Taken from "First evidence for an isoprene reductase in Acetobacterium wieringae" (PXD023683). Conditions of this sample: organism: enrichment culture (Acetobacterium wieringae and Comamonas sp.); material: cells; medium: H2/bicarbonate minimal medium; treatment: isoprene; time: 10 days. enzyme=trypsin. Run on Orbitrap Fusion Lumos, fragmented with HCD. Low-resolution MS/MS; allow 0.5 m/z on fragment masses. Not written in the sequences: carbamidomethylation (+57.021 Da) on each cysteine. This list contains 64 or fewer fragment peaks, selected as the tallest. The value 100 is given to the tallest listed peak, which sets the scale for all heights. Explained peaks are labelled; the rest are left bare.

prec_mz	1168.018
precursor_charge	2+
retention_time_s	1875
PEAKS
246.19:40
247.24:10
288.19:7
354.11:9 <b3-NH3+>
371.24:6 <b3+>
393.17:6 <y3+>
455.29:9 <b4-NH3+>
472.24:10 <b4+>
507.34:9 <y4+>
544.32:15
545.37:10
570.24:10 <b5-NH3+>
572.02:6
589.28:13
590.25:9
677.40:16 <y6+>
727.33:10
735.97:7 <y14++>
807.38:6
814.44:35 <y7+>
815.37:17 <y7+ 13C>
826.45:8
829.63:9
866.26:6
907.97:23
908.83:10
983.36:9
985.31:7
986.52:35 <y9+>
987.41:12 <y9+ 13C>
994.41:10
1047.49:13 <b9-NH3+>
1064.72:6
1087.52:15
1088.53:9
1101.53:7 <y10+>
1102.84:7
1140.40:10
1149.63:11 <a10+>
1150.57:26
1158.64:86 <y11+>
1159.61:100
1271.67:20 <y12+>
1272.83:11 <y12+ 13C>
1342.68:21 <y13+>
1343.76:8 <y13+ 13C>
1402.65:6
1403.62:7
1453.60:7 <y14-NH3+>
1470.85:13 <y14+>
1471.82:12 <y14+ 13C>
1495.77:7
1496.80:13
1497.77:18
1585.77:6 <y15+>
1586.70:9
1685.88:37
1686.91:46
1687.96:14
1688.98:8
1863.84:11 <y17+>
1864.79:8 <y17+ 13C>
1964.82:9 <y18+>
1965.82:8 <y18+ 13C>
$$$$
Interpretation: QELTDYDQAIGDGDHGINMSR
Match probability: 99%
Modified residues: none | Theoretical neutral mass: 2334.0183 Da | Intensity explained: 44% | Backbone bonds with an ion: 13 of 20 | Stretches of unproven order: Q1-L3, D5-Y6, G13-D14, G16-I17, M19-R21